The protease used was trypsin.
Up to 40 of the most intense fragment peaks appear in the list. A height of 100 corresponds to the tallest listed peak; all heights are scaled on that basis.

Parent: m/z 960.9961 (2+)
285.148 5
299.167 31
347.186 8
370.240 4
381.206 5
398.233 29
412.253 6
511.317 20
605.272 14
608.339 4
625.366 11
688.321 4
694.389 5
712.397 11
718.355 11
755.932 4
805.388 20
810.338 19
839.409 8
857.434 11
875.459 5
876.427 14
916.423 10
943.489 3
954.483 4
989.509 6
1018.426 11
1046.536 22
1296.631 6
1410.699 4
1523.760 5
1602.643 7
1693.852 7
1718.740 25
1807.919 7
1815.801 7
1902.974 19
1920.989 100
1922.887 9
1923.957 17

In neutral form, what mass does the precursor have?
The m/z less the proton mass (1.00728), all multiplied by 2, is 1919.978 Da.

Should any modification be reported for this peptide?
None to report.

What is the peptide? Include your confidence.
INAVLNSYGIASIEEAEK (99%)

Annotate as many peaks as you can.
ion	m/z
y3	347.186
y5	605.272
y6	718.355
y7	805.388
y8	876.427
y9	989.509
y10	1046.536
y12	1296.631
y13	1410.699
y14	1523.760
y16	1693.852
y17	1807.919
b3	299.167
b4	398.233
b5	511.317
b6	625.366
b7	712.397
b8	875.459
b4-NH3	381.206
b6-NH3	608.339
b7-H2O	694.389
b8-H2O	857.434
p	1920.989

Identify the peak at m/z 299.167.
m/z 299.167 is due to b3, that is, the first 3 residues (INA), charge 1+.